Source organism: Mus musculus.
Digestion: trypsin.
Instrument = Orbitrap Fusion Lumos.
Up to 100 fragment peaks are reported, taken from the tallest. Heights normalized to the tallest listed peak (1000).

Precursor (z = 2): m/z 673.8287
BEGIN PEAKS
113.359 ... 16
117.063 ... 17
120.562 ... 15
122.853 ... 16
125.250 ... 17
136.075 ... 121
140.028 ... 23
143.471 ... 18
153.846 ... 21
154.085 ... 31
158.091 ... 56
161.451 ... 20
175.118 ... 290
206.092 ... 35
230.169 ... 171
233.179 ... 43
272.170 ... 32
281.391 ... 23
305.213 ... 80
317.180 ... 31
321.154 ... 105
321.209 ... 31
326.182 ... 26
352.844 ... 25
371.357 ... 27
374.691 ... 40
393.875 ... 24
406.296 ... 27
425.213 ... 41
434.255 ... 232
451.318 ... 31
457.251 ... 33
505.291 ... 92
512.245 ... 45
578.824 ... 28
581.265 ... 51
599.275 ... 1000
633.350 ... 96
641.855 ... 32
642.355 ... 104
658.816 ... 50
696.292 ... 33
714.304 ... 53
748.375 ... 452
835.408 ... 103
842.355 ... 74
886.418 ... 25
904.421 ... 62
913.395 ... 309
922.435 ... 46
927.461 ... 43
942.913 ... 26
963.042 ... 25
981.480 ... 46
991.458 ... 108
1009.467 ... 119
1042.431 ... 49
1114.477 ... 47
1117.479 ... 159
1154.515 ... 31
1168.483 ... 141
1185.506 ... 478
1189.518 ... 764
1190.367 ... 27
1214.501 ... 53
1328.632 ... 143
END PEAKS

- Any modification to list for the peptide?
  Yes (a TMTpro tag on the N-terminus).

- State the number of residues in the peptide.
  A total of 9 residues.

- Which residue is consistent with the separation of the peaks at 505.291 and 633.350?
  gap=128.059; residue=glutamine (Q); residue mass=128.059

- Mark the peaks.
  136.075 (immonium Y) | 158.091 (y1-17) | 175.118 (y1) | 305.213 (tag ion) | 321.154 (y2-17) | 425.213 (y3) | 434.255 (b1) | 505.291 (b2) | 512.245 (y4) | 581.265 (y5-18) | 599.275 (y5) | 633.350 (b3) | 696.292 (y6-18) | 714.304 (y6) | 748.375 (b4) | 835.408 (b5) | 842.355 (y7) | 904.421 (b6-18) | 913.395 (y8) | 922.435 (b6) | 981.480 (a7) | 991.458 (b7-18) | 1009.467 (b7) | 1154.515 (b8-18)

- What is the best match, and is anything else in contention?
  [TMTpro]-EAQDSSSYR, probability 99%

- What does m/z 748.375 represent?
  m/z 748.375 = b4; the first 4 residues (EAQD), charge 1+.